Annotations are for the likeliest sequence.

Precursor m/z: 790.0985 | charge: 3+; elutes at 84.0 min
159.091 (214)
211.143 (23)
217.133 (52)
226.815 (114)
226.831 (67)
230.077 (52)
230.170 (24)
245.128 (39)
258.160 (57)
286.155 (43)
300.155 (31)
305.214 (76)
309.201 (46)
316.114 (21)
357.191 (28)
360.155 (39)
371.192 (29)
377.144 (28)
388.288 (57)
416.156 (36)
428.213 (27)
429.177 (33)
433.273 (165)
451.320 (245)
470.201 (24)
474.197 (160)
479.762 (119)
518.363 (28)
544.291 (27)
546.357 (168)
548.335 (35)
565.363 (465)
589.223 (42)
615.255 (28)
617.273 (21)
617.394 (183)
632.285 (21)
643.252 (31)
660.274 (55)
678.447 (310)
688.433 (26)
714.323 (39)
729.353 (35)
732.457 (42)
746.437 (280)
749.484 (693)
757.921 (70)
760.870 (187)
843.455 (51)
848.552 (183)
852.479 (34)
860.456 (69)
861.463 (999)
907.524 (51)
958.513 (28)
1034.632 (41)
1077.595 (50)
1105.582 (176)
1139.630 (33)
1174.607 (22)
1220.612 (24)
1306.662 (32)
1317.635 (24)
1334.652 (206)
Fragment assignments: 159.091 (imm(W)) | 217.133 (PF-CO internal) | 230.077 (N(deam)N internal) | 245.128 (PF internal) | 258.160 (WV-CO internal) | 286.155 (WV internal) | 305.214 (whole tag) | 316.114 (AED internal) | 357.191 (WVA internal) | 360.155 (DPF internal) | 377.144 (FN(deam)N internal) | 416.156 (N(deam)NW internal) | 433.273 (b1) | 451.320 (y1) | 474.197 (PFN(deam)N internal) | 518.363 (a2) | 546.357 (b2) | 548.335 (y2-NH3) | 565.363 (y2) | 617.394 (b3) | 660.274 (PFN(deam)NW internal) | 678.447 (y3) | 732.457 (y4-NH3) | 746.437 (b4) | 749.484 (y4) | 843.455 (b5-H2O) | 848.552 (y5) | 861.463 (b5) | 958.513 (b6) | 1034.632 (y6) | 1077.595 (a7) | 1105.582 (b7) | 1220.612 (b8) | 1306.662 (a9) | 1317.635 (b9-NH3) | 1334.652 (b9)
Top candidate: (tmtpro)-QLAEDPFN(deam)NWVALNK(tmtpro) 0.80; alternatively (tmtpro)-QLAEDPFNN(deam)WVALNK(tmtpro) 0.15
The peaks do not settle the modification site.

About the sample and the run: The protein sample was treated with trypsin for digestion. Analysis was carried out on Orbitrap Fusion Lumos.